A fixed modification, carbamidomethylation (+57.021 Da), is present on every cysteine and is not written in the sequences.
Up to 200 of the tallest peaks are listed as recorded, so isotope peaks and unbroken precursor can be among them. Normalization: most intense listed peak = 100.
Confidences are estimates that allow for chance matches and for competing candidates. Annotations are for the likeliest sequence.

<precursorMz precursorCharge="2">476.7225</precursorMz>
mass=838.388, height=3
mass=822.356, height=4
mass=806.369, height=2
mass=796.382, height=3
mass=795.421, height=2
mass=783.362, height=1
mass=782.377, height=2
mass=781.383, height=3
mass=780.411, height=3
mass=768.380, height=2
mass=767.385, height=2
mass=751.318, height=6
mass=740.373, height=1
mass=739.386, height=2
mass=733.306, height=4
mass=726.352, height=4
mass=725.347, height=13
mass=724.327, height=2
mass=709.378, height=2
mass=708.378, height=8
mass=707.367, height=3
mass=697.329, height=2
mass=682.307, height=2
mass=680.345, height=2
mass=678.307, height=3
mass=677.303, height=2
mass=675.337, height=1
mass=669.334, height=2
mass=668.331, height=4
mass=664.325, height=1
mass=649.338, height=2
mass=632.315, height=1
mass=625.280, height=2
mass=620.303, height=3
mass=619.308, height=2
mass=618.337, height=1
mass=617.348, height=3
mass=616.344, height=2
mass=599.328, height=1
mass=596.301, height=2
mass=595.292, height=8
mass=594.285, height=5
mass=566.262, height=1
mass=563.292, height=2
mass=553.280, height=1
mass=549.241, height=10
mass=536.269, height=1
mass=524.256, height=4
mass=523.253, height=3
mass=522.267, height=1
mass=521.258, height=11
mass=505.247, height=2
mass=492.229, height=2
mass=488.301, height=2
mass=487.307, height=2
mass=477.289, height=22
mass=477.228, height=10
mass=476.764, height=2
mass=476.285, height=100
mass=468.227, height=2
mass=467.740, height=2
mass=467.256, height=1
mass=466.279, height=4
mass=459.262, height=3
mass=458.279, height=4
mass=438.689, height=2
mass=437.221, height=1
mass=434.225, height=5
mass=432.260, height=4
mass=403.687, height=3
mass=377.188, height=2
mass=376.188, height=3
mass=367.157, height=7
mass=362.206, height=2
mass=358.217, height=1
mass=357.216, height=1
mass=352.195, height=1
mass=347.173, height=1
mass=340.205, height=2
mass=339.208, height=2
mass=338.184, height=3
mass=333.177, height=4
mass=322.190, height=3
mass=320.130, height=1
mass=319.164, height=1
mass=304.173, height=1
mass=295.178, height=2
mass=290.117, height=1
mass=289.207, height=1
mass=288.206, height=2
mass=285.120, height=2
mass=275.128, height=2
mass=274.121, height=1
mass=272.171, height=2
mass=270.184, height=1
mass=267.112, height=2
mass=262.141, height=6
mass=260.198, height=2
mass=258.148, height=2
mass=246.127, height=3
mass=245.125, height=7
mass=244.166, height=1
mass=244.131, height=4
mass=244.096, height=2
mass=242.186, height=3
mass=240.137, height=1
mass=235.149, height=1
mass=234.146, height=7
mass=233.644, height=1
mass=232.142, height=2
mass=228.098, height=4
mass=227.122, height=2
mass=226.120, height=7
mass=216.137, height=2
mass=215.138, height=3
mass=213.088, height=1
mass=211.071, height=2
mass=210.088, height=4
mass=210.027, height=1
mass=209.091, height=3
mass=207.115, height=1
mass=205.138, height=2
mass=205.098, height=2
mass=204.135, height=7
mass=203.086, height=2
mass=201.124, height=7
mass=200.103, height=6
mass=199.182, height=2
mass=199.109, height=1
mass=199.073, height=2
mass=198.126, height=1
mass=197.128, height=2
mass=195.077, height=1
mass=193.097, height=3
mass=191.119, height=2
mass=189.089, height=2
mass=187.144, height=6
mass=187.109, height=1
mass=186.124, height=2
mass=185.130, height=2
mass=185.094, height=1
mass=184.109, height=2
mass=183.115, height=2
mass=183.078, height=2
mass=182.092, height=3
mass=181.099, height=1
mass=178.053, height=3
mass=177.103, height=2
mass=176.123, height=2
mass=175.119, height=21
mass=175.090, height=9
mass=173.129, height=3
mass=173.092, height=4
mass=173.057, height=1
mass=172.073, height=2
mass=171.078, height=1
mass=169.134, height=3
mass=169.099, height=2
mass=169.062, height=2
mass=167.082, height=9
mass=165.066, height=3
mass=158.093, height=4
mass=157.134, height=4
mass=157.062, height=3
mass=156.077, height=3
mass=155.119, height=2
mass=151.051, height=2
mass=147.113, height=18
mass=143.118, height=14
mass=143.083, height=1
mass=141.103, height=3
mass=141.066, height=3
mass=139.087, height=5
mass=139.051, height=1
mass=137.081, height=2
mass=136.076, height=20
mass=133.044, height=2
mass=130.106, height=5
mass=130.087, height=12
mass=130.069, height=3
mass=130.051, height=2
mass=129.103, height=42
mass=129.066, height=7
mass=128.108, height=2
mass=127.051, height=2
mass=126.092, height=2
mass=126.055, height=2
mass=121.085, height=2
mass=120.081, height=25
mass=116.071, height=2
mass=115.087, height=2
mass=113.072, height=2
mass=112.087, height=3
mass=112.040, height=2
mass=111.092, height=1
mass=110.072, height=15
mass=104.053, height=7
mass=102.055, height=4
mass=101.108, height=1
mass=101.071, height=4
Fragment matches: y1 +K 147.113, y2 +D 262.141, y3 +A 333.177, y4 +T 434.225, y5 +S 521.258, y6 +F 668.331, y7 +G 725.347, y8 +A 796.382, b1 +[Acetyl]-N 157.062, b2 +A 228.098, b3 +G 285.120, y1-H2O 129.103, y1-NH3 130.087, y2-H2O 244.131, b2-H2O 210.088, b2-NH3 211.071, b3-H2O 267.112, a1 129.066, a2 200.103, K immonium 101.108, F immonium 120.081, F immonium M+1 121.085, y6 M+1 669.334, y7 M+1 726.352
Leading candidate: [Acetyl]-NAGFSTADK [85%]
Chemical formula: C40H61N11O16 | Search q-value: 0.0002 | Protein: alpha-glucosidase (BmMal1, H9J0L9) | Position in protein: 445-453 | Order not shown by the fragments: none

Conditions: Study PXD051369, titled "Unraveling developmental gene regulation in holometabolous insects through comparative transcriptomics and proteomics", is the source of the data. In terms of species, the sample is from Bombyx mori. Protein digestion was performed with trypsin. Instrument and fragmentation method: Orbitrap Exploris 480, HCD.